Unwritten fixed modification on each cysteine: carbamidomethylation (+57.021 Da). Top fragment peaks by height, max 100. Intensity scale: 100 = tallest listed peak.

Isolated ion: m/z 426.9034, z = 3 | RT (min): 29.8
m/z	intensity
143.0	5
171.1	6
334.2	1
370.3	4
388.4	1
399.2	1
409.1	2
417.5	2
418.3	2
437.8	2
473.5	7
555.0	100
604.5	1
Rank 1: AVYAVAHGLHQL (0.90)
Modified residues: none | Molecular formula: C59H91N17O15 | Calculated monoisotopic mass: 1277.6881 Da | Precursor mass error: +0.2 ppm | Share of listed intensity explained: 91% | Backbone bonds with an ion: 2 of 11 | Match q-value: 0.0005 | Order taken from the database: A1-V2, A4-L12
Fragment matches: 473.5 is y9++, 555.0 is y10++, 370.3 is y10+++, 171.1 is b2+, 334.2 is b3+, 143.0 is a2+

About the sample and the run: Conditions of this sample: run type: standard; material: synthetic tryptic peptide pool. The instrument in this experiment was Orbitrap Fusion ETD; ions were fragmented by CID. MS2 resolution: low (0.5 m/z tolerance). Material: synthetic peptides.